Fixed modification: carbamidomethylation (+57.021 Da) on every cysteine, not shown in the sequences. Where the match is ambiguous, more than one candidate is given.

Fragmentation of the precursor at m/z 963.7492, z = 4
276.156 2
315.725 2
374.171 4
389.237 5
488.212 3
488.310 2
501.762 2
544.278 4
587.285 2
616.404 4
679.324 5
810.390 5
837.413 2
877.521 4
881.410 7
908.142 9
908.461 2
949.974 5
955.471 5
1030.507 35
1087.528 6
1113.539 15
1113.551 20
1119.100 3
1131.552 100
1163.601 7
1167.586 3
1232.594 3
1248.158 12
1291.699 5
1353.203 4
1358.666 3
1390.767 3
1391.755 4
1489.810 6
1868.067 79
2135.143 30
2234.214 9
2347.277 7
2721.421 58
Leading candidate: IHSGRGTGTYTPEFNVNSTIMVVVKDSMVDKVIEK, probable, 90%
Chemical formula: C168H275N45O54S2
Mass error: +2.1 ppm
Explained intensity: 63%
Backbone bonds with an ion: 13 of 34
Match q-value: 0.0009
From protein: Nitrogen regulatory protein P-II (NVIE_014550, A0A060HQ70)
Protein's organism: Nitrososphaera viennensis
Neutral mass: 3850.968 Da
Stretches of unproven order: I1-Y10, P12-E13, F14-N15, N17-V22, D26-D30, E34-K35
Fragment matches: y(2) at 276.156, int. PEF at 374.171, y(3) at 389.237, int. PEFN at 488.212, y(4) at 488.310, int. PEFNV at 587.285, y(5) at 616.404, b(13)^2+ at 679.324, b(10) at 1030.507, b(11)-H2O at 1113.539, b(11) at 1131.552, y(10) at 1163.601, y(22)^2+ at 1248.158, y(11) at 1291.699, y(12) at 1390.767, y(13) at 1489.810, y(19) at 2135.143, y(20) at 2234.214, y(24) at 2721.421

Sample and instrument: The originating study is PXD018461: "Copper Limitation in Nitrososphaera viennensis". Sample species: Nitrososphaera viennensis EN76. Sample conditions: strain: EN76; material: cells; treatment: copper limitation (TETA chelator); time: 13 days; extract: TRIzol protein extract. The proteins were cleaved with trypsin. The instrument was Q Exactive Plus. Fragment m/z values are singly charged equivalents where a charge could be assigned, and as recorded otherwise.